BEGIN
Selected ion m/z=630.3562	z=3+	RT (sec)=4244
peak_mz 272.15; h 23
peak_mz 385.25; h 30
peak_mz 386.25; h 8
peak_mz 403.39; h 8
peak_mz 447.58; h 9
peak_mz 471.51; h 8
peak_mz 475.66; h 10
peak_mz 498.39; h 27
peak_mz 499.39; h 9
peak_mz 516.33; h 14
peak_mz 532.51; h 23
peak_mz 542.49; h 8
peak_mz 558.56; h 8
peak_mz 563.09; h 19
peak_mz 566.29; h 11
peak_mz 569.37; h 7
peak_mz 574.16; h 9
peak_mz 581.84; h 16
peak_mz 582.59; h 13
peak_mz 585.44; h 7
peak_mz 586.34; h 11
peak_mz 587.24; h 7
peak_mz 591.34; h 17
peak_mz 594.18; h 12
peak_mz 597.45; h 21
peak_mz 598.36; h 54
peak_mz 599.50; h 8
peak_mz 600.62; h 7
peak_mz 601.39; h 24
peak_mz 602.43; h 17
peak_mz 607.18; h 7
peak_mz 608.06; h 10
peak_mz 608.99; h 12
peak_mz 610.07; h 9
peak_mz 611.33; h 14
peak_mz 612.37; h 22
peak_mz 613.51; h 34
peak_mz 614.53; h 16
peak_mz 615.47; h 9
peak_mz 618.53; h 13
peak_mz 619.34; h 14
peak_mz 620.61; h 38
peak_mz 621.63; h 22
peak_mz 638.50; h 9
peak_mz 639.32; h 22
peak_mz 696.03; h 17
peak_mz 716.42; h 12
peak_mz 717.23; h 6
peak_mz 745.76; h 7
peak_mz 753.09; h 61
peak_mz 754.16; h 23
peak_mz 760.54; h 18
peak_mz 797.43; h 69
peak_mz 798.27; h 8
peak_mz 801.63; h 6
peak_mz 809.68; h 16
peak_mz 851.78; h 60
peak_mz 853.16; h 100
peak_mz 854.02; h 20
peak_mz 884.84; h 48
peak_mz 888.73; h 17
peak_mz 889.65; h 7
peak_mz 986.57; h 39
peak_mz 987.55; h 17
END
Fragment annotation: 272.15 b3; 385.25 b4; 386.25 b4 iso1; 532.51 y2 or y7²⁺; 581.84 y8²⁺; 638.50 y9²⁺; 696.03 y10²⁺; 716.42 y4-H2O; 717.23 y4-H2O iso1; 753.09 y11²⁺; 809.68 y12²⁺; 853.16 y13²⁺; 888.73 y14²⁺
Best hit: IASINDLVISESDRK(+229.16)
Certainty: confident, 99%
Chemical formula: C78[13C]4H142N21[15N]O28 | Calculated monoisotopic mass: 1888.0468 Da | Matched intensity: 27% | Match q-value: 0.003 | Source protein: Uncharacterized protein (Synpcc7942_1039, Q31PF0) | Residues: 124-138 | Protein's organism: Synechococcus elongatus | Neutral mass: 1888.047 Da | Residues whose order the peaks leave open: V8-K15

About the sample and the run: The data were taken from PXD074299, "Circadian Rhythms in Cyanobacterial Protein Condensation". Species sampled: Synechococcus elongatus PCC 7942 = FACHB-805. Recorded for this sample: strain: PCC 7942; time: dawn; extract: insoluble pellet fraction. Proteins were cut into peptides with trypsin. Note that the data were acquired on Orbitrap Fusion Lumos with CID fragmentation. Fragment m/z values are accurate only to about 0.5.